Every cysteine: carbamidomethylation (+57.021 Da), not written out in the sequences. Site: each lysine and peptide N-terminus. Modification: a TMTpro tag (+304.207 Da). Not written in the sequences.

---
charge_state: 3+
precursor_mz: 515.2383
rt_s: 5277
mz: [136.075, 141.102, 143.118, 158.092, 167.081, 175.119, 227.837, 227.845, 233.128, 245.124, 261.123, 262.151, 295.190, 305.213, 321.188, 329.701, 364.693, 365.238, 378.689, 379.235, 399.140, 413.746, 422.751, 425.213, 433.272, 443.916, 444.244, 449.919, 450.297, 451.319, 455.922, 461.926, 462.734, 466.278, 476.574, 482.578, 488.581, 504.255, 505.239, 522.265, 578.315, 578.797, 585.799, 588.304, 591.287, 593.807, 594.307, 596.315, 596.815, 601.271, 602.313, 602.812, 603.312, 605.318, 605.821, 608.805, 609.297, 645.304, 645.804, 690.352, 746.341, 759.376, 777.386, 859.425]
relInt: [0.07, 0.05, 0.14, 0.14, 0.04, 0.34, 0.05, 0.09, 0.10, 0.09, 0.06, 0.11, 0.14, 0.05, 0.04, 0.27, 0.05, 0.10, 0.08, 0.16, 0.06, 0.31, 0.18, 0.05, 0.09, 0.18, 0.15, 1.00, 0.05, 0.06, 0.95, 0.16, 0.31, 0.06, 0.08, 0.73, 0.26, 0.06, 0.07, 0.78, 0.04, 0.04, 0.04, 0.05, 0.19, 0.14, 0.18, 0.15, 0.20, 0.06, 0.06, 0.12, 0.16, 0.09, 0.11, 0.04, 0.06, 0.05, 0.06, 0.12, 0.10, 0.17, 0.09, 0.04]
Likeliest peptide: QRS(ph)VS(ph)PYSR
Confidence: very high
Other contenders: none
Error: +0.8 ppm; Explained intensity: 38%; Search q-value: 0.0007; Protein: Cyclin-dependent kinase 12 (CDK12, Q9NYV4); Location: 299-307; Protein's organism: Homo sapiens; Order not fixed by the main ion series: V4-S5
Peak labels: imm(Y) (136.075), y1-NH3 (158.092), y1 (175.119), y2-NH3 (245.124), y2 (262.151), b2(2+) (295.190), cleaved tag (305.213), b3-H3PO4(2+) (329.701), b3(2+) (378.689), b4-H3PO4(2+) (379.235), y3 (425.213), b1 (433.272), b5-H3PO4(2+) (462.734), precursor-H3PO4(3+) (482.578), y4-H2O (504.255), y4-NH3 (505.239), y4 (522.265), y5-H3PO4 (591.287), y6-H3PO4 (690.352)

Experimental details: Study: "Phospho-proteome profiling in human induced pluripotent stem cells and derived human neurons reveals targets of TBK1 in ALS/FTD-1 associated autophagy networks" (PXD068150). The sample was prepared from Homo sapiens. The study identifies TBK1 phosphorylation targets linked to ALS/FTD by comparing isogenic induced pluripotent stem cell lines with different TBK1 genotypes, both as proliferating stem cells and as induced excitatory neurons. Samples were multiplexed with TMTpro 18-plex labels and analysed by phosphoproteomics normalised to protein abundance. Experimental condition: method: TMTpro 18-plex, Orbitrap HCD MS2. Proteins were proteolysed with trypsin. Ions fragmented via HCD.